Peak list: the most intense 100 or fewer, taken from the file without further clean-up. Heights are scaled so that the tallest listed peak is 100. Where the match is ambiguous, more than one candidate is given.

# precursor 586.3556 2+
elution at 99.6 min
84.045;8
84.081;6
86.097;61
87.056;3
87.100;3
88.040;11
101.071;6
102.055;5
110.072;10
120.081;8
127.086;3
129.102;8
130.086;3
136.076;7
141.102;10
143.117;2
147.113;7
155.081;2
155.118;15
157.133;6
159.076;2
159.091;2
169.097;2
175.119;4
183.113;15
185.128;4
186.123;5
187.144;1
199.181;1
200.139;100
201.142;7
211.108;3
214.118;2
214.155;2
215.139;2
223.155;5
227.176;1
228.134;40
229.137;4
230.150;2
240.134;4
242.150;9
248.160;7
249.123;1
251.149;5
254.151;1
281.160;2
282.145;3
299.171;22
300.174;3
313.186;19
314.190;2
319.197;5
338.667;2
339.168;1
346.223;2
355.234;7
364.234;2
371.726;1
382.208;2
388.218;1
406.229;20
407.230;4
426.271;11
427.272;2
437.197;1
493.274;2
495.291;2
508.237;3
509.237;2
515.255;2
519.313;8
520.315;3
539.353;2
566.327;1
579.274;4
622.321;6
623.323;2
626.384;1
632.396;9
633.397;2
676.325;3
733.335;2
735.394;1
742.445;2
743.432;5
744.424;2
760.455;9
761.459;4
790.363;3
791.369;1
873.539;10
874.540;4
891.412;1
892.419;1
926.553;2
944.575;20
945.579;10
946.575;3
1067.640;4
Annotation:
m/z 147.113: y1+
m/z 248.160: y2+
m/z 319.197: y3+
m/z 406.229: y4+
m/z 519.313: y5+
m/z 632.396: y6+
m/z 760.455: y7+
m/z 873.539: y8+
m/z 944.575: y9+
m/z 228.134: b2+
m/z 299.171: b3+
m/z 129.102: y1-H2O+
m/z 130.086: y1-NH3+
m/z 230.150: y2-H2O+
m/z 388.218: y4-H2O+
m/z 742.445: y7-H2O+
m/z 743.432: y7-NH3+
m/z 371.726: y7-H2O++
m/z 211.108: b2-NH3+
m/z 281.160: b3-H2O+
m/z 282.145: b3-NH3+
m/z 87.056: a1+
m/z 200.139: a2+
m/z 157.133: internal IA-CO
m/z 159.076: internal SA
m/z 185.128: internal IA
m/z 199.181: internal LI-CO
m/z 214.155: internal IQ-CO
m/z 227.176: internal LI
m/z 242.150: internal IQ
m/z 313.186: internal AIQ
m/z 355.234: internal IQL
m/z 426.271: internal IAIQ
m/z 84.045: immonium Q-NH3
m/z 84.081: immonium K-NH3
m/z 86.097: immonium L/I
m/z 101.071: immonium Q
m/z 87.100: immonium L/I iso1
m/z 201.142: a2+ iso1
m/z 229.137: b2+ iso1
m/z 300.174: b3+ iso1
m/z 314.190: internal AIQ iso1
m/z 407.230: y4+ iso1
m/z 427.272: internal IAIQ iso1
m/z 520.315: y5+ iso1
m/z 633.397: y6+ iso1
m/z 761.459: y7+ iso1
m/z 874.540: y8+ iso1
m/z 945.579: y9+ iso1
m/z 946.575: y9+ iso2
Proposed peptides: {"NIAIQLISATK": "99%"}
Mods: none
Chemical formula: C52H94N14O16
Error: -0.5 ppm
Intensity explained: 73%
Neutral mass: 1170.697 Da
Probable co-eluting peptide: HILEEIETGGPAAMMR/3 at m/z 585.62, with y1+ 175.119, b2+ 251.149, b3+ 364.234, y3+ 437.197, b4+ 493.274, y4+ 508.237, y5+ 579.274, b5+ 622.321, y6+ 676.325, y8+ 790.363, y9+ 891.412

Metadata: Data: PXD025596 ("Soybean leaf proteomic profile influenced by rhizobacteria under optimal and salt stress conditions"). The sample was taken from Glycine max. Experimental condition: material: leaf; setting: growth chamber, vermiculite; time: 28 days after planting. Digestion enzyme: trypsin. Which instrument? Q Exactive HF.